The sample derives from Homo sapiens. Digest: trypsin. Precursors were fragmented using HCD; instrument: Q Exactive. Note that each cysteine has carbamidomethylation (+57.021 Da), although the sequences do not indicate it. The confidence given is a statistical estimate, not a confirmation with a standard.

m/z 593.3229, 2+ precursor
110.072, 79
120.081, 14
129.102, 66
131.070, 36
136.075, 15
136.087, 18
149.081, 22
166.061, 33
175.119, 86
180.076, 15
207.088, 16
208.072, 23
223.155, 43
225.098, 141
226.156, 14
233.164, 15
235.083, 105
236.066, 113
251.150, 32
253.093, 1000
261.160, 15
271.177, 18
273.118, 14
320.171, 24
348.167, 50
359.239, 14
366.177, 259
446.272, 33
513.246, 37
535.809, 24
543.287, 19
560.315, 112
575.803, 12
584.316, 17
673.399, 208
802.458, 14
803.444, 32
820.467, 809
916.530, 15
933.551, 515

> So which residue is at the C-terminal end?
The residue is arginine (R).

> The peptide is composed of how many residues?
10 residues in total.

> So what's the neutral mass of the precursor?
First m/z − 1.00728, then × 2: 1184.631 Da.

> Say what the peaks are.
110.072  H immonium
120.081  F immonium
175.119  y1
223.155  int(HI-CO)
225.098  a2
233.164  int(IF-CO)
235.083  b2-H2O
251.150  int(HI)
253.093  b2
261.160  int(IF)
271.177  y2-NH3
273.118  int(NSA)
348.167  b3-H2O
359.239  y3
366.177  b3
446.272  y4
513.246  b4
535.809  y9++
543.287  y5-NH3
560.315  y5
584.316  precursor-H2O++
673.399  y6
802.458  y7-H2O
803.444  y7-NH3
820.467  y7
916.530  y8-NH3
933.551  y8

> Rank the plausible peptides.
DHIFLNSALR
Confidence in the match: very high
Lower-ranked matches: none

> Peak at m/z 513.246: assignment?
The ion observed at m/z 513.246 is b4. It represents the first 4 residues (DHIF), charge 1+.

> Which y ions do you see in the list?
y1, y3, y4, y5, y6, y7, y8 and y9.

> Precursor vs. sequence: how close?
Referenced to the computed m/z of 593.3224, the error is +0.9 ppm.